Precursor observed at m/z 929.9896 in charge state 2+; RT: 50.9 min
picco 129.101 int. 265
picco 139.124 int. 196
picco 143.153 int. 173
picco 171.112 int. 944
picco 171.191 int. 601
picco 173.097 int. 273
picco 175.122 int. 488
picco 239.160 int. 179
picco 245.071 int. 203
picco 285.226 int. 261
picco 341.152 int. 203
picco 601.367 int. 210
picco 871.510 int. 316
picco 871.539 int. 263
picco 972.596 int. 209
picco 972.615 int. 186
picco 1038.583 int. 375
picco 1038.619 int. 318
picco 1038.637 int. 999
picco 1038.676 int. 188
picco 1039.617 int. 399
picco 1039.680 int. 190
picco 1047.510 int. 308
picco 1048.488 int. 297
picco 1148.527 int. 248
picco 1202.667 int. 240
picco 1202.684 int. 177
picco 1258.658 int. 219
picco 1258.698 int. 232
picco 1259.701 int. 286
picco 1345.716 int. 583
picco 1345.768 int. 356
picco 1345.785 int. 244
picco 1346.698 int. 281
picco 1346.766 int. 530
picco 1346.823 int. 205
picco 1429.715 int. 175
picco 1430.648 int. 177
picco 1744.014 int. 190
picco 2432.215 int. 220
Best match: GLEDVSGYPNLIAELLR, probability 0.90
Modifications: none
Calculated monoisotopic mass: 1857.9836 Da
Precursor error: -10.2 ppm
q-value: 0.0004
Precursor neutral mass: 1857.965 Da
Order not shown by the fragments: G1-L2, E3-V5, G7-Y8, P9-I12, A13-L16
Labelled peaks: b_2 = 171.112, y_1 = 175.122, y_5 = 601.367, y_9 = 1038.637, y_11 = 1258.698, y_11 isotope = 1259.701, y_12 = 1345.768, y_12 isotope = 1346.766

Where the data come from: The analysed material came from Streptomyces globisporus. Experimental condition: material: mycelium; setting: rhizosphere isolate of wild medicinal plants; medium: ISP-4 broth; time: 3 days growth; extract: intracellular proteins, tryptic digest. Peptides were produced with trypsin as the protease. Mass spectrometer: TripleTOF 5600.